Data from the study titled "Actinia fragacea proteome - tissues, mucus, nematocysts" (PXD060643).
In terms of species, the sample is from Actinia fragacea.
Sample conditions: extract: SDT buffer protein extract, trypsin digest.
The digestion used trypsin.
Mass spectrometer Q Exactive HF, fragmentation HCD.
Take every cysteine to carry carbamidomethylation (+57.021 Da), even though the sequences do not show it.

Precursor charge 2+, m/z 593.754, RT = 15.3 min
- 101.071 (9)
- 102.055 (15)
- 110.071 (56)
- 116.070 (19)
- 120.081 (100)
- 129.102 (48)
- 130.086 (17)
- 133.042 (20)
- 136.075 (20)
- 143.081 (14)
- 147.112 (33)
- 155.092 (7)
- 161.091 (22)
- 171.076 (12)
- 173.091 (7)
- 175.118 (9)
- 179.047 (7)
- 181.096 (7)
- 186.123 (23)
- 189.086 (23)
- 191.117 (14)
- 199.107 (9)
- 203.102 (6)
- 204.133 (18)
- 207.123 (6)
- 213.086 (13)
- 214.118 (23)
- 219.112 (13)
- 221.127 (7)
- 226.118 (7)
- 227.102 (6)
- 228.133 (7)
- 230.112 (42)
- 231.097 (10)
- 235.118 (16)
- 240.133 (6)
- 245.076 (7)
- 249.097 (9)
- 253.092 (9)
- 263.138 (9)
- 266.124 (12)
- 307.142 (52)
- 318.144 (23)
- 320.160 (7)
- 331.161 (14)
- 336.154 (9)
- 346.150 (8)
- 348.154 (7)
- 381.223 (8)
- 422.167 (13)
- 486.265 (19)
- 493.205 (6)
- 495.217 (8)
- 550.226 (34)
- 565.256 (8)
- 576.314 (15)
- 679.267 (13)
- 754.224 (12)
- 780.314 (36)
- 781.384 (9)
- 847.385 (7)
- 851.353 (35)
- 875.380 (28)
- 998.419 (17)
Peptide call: STFATEGADCK
Match probability: 99%
Other candidates: none close
PTMs: only the fixed ones
Explained intensity: 54%
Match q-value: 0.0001
From protein: ES1 protein homolog, mitochondrial-like (LOC116292009, A0A6P8HR42)
Stretches of unproven order: S1-T2
Peak identities:
- 101.071 (9) <unknown>
- 102.055 (15) <Imm-E>
- 110.071 (56) <unknown>
- 116.070 (19) <unknown>
- 120.081 (100) <Imm-F>
- 129.102 (48) <y1-H2O>
- 130.086 (17) <y1-NH3>
- 133.042 (20) <Imm-C(cam)>
- 136.075 (20) <unknown>
- 143.081 (14) <unknown>
- 147.112 (33) <y1>
- 155.092 (7) <unknown>
- 161.091 (22) <a2>
- 171.076 (12) <b2-H2O>
- 173.091 (7) <internal-AT>
- 175.118 (9) <unknown>
- 179.047 (7) <unknown>
- 181.096 (7) <unknown>
- 186.123 (23) <unknown>
- 189.086 (23) <b2>
- 191.117 (14) <internal-FA-CO>
- 199.107 (9) <unknown>
- 203.102 (6) <internal-TE-CO>
- 204.133 (18) <unknown>
- 207.123 (6) <unknown>
- 213.086 (13) <internal-TE-H2O>
- 214.118 (23) <unknown>
- 219.112 (13) <internal-FA>
- 221.127 (7) <unknown>
- 226.118 (7) <unknown>
- 227.102 (6) <unknown>
- 228.133 (7) <unknown>
- 230.112 (42) <unknown>
- 231.097 (10) <internal-TE>
- 235.118 (16) <unknown>
- 240.133 (6) <unknown>
- 245.076 (7) <unknown>
- 249.097 (9) <unknown>
- 253.092 (9) <unknown>
- 263.138 (9) <unknown>
- 266.124 (12) <unknown>
- 307.142 (52) <y2>
- 318.144 (23) <b3-H2O>
- 320.160 (7) <internal-TFA>
- 331.161 (14) <unknown>
- 336.154 (9) <b3>
- 346.150 (8) <unknown>
- 348.154 (7) <unknown>
- 381.223 (8) <unknown>
- 422.167 (13) <y3>
- 486.265 (19) <unknown>
- 493.205 (6) <y4>
- 495.217 (8) <unknown>
- 550.226 (34) <y5>
- 565.256 (8) <unknown>
- 576.314 (15) <unknown>
- 679.267 (13) <y6>
- 754.224 (12) <unknown>
- 780.314 (36) <y7>
- 781.384 (9) <unknown>
- 847.385 (7) <unknown>
- 851.353 (35) <y8>
- 875.380 (28) <unknown>
- 998.419 (17) <y9>